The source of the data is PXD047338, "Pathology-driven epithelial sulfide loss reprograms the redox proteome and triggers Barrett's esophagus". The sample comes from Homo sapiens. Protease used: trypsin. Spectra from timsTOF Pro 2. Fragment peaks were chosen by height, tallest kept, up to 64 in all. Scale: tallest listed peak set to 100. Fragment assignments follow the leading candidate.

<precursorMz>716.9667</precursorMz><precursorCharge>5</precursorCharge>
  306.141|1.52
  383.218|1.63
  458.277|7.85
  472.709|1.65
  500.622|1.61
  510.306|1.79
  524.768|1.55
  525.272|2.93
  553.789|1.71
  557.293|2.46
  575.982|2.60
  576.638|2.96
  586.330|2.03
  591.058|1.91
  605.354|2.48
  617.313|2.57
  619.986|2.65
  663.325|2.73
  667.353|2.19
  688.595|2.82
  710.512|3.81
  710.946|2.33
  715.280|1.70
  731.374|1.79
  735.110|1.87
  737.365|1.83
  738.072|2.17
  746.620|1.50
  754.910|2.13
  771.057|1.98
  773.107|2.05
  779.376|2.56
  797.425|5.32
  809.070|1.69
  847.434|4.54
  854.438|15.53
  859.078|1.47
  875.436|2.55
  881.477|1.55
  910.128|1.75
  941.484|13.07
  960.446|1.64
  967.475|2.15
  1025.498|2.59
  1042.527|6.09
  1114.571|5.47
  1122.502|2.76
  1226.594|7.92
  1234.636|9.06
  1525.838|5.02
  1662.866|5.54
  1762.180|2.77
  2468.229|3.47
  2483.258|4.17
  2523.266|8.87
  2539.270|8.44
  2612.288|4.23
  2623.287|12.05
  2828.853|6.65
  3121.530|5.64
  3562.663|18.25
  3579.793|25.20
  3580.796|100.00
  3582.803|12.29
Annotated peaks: y4 458.277, y5 +Q 586.330, y7 +PN 797.425, y8 +G 854.438, y9 +S 941.484, y10 +T 1042.527, y11²⁺ +A 557.293, b15 1525.838, b17³⁺ +AE 575.982, b23 2468.229, b23²⁺ 1234.636, b24 +A 2539.270, y10-NH3 1025.498, b15-NH3²⁺ 754.910, b25-NH3 2623.287, precursor 3580.796
Peptide candidates:
1. SRGPPRPRPAPAVGEAEDKENQQATSGPNQPSVR 90%
Modified residues: none
Elemental formula: C148H242N52O52
Precursor mass error: +2.2 ppm
Intensity explained: 52%
Backbone bonds with an ion: 9 of 33
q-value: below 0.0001
Protein: Y-box-binding protein 3 (YBX3, P16989)
Observed mass: 3579.797 Da